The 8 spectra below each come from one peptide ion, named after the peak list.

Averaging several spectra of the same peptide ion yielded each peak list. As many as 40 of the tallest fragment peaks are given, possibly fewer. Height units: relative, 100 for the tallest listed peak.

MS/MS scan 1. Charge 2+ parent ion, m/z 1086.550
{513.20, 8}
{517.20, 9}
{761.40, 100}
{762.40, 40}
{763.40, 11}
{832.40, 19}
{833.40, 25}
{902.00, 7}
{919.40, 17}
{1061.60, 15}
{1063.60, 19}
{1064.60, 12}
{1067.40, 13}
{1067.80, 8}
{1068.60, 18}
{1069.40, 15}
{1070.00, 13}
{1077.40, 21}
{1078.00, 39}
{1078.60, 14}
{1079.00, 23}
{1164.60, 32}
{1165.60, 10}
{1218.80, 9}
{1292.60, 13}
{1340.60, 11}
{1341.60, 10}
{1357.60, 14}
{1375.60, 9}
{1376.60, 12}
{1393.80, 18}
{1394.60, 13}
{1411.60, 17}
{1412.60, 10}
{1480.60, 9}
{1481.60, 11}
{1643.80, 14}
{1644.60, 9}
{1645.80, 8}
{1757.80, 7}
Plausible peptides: {"QITSVYSTQTGSSAPFTLQR": "99%"}
Molecular formula: C94H150N26O33 | Bonds covered: 10 of 19
Peak identities: y4 (517.20) | y6 (761.40) | y6 iso1 (762.40) | y7 (832.40) | y8 (919.40) | y10 (1063.60) | y10 iso1 (1064.60) | precursor-H2O++ (1078.00) | y11 (1164.60) | y11 iso1 (1165.60) | y12 (1292.60) | b13 (1340.60) | b13 iso1 (1341.60) | y13-H2O (1375.60) | y13-NH3 (1376.60) | y13 (1393.80) | b14 (1411.60) | b14 iso1 (1412.60) | y14 (1480.60) | y15 (1643.80)

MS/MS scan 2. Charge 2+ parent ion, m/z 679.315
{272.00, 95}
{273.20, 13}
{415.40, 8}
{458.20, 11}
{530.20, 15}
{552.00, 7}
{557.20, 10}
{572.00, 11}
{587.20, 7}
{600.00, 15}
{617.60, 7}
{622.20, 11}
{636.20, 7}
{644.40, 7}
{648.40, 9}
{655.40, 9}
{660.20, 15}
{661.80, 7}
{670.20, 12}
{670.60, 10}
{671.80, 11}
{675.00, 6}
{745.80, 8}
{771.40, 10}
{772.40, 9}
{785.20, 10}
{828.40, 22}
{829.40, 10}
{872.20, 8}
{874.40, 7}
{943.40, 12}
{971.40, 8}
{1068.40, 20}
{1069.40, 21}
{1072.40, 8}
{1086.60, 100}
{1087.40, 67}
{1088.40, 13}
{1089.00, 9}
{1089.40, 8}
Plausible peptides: {"LTAEDGPTDADPR": "99%"}
Molecular formula: C55H88N16O24 | Bonds covered: 8 of 12
Peak identities: y2 (272.00) | y4 (458.20) | b5 (530.20) | b6 (587.20) | precursor-H2O++ (670.20) | y7 (771.40) | b8 (785.20) | y8 (828.40) | y8 iso1 (829.40) | y9 (943.40) | b10 (971.40) | b11-H2O (1068.40) | y10 (1072.40) | b11 (1086.60) | b11 iso1 (1087.40)

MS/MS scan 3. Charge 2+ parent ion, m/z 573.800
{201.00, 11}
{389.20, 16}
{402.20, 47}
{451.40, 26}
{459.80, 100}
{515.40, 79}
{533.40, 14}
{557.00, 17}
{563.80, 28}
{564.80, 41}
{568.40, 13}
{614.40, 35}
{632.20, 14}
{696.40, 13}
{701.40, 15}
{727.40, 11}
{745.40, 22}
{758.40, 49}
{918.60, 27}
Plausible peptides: {"DIC(cam)GSVINIR": "99%"}
Molecular formula: C47H83N15O16S | Bonds covered: 6 of 9 | Protein's organism: Danio rerio
Peak identities: a2 (201.00) | b3 (389.20) | y3 (402.20) | y8++ (459.80) | y4 (515.40) | b5 (533.40) | precursor-H2O++ (564.80) | y5 (614.40) | b6 (632.20) | y6 (701.40) | b7-H2O (727.40) | b7 (745.40) | y7 (758.40) | y8 (918.60)

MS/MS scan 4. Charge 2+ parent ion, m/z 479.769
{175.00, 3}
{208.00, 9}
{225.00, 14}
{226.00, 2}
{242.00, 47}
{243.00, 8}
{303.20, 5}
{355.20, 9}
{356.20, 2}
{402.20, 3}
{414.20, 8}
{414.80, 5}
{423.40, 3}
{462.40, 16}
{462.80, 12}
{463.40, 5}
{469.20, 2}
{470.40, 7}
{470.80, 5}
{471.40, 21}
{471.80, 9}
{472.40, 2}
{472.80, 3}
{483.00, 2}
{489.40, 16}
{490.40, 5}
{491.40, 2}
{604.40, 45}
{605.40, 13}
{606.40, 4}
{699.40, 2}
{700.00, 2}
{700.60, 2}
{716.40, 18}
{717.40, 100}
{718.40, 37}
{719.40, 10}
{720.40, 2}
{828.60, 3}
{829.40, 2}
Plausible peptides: {"LQIDSVQR": "99%"}
Molecular formula: C40H71N13O14 | Bonds covered: 7 of 7
Peak identities: y1 (175.00) | b2-NH3 (225.00) | b2 (242.00) | y2 (303.20) | b3 (355.20) | b3 iso1 (356.20) | y3 (402.20) | y7-H2O++ (414.20) | y7++ (423.40) | b4 (470.40) | precursor-H2O++ (470.80) | y4 (489.40) | y4 iso1 (490.40) | y5 (604.40) | y5 iso1 (605.40) | y6-H2O (699.40) | y6 (717.40) | y6 iso1 (718.40)

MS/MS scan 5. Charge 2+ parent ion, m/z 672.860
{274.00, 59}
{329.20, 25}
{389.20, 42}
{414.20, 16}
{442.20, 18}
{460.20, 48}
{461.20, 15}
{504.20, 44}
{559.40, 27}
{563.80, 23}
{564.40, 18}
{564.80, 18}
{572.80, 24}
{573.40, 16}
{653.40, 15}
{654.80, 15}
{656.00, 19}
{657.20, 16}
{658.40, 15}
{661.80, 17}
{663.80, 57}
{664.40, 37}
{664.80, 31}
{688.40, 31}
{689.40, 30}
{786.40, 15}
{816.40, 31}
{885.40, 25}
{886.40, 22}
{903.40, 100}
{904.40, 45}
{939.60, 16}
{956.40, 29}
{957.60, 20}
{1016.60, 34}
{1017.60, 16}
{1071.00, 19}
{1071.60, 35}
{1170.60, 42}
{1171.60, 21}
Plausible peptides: {"ISQISQEVADVR": "99%"}
Molecular formula: C56H97N17O21 | Bonds covered: 10 of 11
Peak identities: y2 (274.00) | b3 (329.20) | y3 (389.20) | a4 (414.20) | b4 (442.20) | y4 (460.20) | y4 iso1 (461.20) | y5 (559.40) | y10-H2O++ (563.80) | y10++ (572.80) | precursor-H2O++ (663.80) | y6 (688.40) | b7 (786.40) | y7 (816.40) | b8 (885.40) | y8 (903.40) | y8 iso1 (904.40) | b9-NH3 (939.60) | b9 (956.40) | b9 iso1 (957.60) | y9 (1016.60) | y9 iso1 (1017.60) | b10 (1071.60) | b11 (1170.60) | b11 iso1 (1171.60)

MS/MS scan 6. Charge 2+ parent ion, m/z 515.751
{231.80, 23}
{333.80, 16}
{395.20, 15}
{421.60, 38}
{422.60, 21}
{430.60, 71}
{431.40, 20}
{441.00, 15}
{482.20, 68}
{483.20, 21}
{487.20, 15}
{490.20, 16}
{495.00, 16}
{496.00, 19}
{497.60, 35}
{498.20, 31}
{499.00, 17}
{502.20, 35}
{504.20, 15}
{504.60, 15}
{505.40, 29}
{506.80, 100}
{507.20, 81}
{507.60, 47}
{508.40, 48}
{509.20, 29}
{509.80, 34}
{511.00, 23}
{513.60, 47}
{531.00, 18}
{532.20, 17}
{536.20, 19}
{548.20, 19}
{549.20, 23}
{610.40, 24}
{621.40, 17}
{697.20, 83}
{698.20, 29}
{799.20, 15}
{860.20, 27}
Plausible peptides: {"GLYSQSYGR": "99%"}
Molecular formula: C45H67N13O15 | Bonds covered: 7 of 8
Peak identities: y3 (395.20) | y7++ (430.60) | y4 (482.20) | y4 iso1 (483.20) | y8++ (487.20) | precursor-H2O++ (506.80) | b5 (549.20) | y5 (610.40) | y6 (697.20) | y6 iso1 (698.20) | b7 (799.20) | y7 (860.20)

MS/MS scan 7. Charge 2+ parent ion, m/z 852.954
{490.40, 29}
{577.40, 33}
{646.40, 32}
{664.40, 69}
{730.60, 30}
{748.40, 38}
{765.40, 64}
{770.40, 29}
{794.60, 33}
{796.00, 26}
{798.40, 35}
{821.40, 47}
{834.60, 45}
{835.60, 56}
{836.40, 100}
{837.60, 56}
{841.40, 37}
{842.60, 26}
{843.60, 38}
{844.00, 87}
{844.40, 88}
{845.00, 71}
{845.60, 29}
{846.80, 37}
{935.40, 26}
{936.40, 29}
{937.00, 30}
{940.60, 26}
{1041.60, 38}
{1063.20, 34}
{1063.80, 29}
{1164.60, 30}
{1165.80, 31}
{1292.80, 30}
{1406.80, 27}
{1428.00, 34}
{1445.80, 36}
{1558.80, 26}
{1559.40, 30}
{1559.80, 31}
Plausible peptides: {"AEVLQTQVATSSTEIK": "99%"}
Molecular formula: C72H125N19O28 | Bonds covered: 10 of 15
Peak identities: y4 (490.40) | y5 (577.40) | y6 (664.40) | y7 (765.40) | b7 (770.40) | y8 (836.40) | y8 iso1 (837.60) | precursor-H2O++ (844.00) | y9 (935.40) | b9 (940.60) | b10 (1041.60) | y11 (1164.60) | y12 (1292.80) | b14 (1445.80) | b15 (1558.80)

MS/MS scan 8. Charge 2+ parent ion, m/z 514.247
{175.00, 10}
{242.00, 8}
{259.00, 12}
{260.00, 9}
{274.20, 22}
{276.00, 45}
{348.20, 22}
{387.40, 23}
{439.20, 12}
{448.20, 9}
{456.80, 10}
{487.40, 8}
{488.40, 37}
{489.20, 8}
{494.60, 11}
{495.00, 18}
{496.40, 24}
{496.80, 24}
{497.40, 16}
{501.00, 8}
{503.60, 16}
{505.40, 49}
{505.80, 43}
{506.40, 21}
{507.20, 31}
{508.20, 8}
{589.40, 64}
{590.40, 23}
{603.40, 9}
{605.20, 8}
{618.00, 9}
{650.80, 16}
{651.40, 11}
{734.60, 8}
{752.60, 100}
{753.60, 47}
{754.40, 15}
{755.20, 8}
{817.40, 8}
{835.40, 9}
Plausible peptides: {"DC(cam)YTTLVR": "99%"}
Molecular formula: C43H70N12O15S | Bonds covered: 7 of 7
Peak identities: y1 (175.00) | y2 (274.20) | b2 (276.00) | y3 (387.40) | b3 (439.20) | y7++ (456.80) | y4 (488.40) | y4 iso1 (489.20) | precursor-H2O++ (505.40) | y5 (589.40) | y5 iso1 (590.40) | y6 (752.60) | y6 iso1 (753.60) | b7-H2O (835.40)

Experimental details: Sample organism: Danio rerio. Fragmentation was carried out by CID. Fragment m/z values are accurate only to about 0.5.